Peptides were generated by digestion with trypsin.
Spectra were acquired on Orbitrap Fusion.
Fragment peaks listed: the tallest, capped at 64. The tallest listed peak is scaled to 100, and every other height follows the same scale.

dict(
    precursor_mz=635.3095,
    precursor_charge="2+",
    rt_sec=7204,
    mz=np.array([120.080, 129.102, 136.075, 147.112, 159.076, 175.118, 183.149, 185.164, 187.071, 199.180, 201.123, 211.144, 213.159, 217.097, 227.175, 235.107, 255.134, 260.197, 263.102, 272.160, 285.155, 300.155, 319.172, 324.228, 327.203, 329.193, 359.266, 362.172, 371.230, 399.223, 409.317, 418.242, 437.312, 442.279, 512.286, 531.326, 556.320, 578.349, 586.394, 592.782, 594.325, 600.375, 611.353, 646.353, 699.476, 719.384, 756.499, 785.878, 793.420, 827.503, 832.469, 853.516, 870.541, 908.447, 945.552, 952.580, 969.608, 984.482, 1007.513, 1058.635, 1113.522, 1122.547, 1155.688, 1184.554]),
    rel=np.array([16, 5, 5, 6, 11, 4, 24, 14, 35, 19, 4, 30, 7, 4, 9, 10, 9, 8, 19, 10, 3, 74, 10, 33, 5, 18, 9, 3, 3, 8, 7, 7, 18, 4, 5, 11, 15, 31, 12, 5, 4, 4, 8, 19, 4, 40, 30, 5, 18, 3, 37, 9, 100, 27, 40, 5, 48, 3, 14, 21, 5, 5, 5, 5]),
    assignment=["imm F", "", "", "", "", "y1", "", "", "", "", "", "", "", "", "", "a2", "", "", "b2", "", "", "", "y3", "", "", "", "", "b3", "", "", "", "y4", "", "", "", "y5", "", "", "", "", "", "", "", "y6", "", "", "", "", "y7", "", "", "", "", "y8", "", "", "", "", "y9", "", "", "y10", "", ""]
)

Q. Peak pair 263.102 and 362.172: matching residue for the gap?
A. Taking the difference yields 99.070, in agreement with valine (V), residue mass 99.068.

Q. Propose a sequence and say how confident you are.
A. FDVDFDLVSGR
Assignment confidence: confident
Another precursor seems to contribute: IPILLYNIPGR/2 at m/z 634.89, with b2 211.14, b3 324.23, y3 329.19, b4 437.31, y4 442.28, y5 556.32, y6 719.38, b7 827.50, y7 832.47, y8 945.55, y9 1058.64, y10 1155.69